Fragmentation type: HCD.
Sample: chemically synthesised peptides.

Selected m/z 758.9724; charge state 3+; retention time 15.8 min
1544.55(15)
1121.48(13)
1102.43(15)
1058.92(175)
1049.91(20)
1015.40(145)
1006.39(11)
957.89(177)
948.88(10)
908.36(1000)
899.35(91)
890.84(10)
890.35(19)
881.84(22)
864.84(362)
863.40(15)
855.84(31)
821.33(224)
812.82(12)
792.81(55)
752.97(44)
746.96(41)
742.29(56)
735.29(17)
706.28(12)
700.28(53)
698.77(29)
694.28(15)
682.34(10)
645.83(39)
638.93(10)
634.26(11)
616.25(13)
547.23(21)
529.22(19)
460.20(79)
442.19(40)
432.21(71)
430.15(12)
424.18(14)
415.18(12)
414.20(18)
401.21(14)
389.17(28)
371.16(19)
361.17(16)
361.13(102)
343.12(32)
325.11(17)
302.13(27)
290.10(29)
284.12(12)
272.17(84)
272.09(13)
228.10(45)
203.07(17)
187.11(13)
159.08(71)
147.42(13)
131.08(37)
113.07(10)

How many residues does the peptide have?
Length: 21 residues.

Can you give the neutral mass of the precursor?
The neutral mass is 2273.895 Da, from (m/z − 1.00728) × 3.

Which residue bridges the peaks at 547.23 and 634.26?
Difference 87.03, in line with serine (S) (residue mass 87.03).

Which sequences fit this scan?
ASSDVSSGTSC[Carbamidomethyl]DEESC[Carbamidomethyl]SKEPR
ID confidence: high, 99%

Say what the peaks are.
131.08: a(2)+ | 159.08: b(2)+ | 187.11: int(VS) | 203.07: int(SD) | 228.10: b(3)-H2O+ | 272.09: int(SSD-H2O) | 272.17: y(2)+ | 284.12: int(SDV-H2O) | 290.10: int(SSD) | 302.13: int(SDV) | 343.12: b(4)-H2O+ | 361.13: b(4)+ | 389.17: int(SSDV) | 401.21: y(3)+ | 432.21: y(7)++ | 442.19: b(5)-H2O+ | 460.20: b(5)+ | 529.22: b(6)-H2O+ | 547.23: b(6)+ | 616.25: b(7)-H2O+ | 634.26: b(7)+ | 698.77: y(11)++ | 706.28: y(19)+++ | 735.29: y(20)+++ | 742.29: y(12)++ | 752.97: parent-H2O+++ | 792.81: y(13)++ | 812.82: y(14)-NH3++ | 821.33: y(14)++ | 855.84: y(15)-H2O++ | 863.40: y(7)+ | 864.84: y(15)++ | 899.35: y(16)-H2O++ | 908.36: y(16)++ | 948.88: y(17)-H2O++ | 957.89: y(17)++ | 1006.39: y(18)-H2O++ | 1015.40: y(18)++ | 1049.91: y(19)-H2O++ | 1058.92: y(19)++ | 1102.43: y(20)++ | 1121.48: y(9)+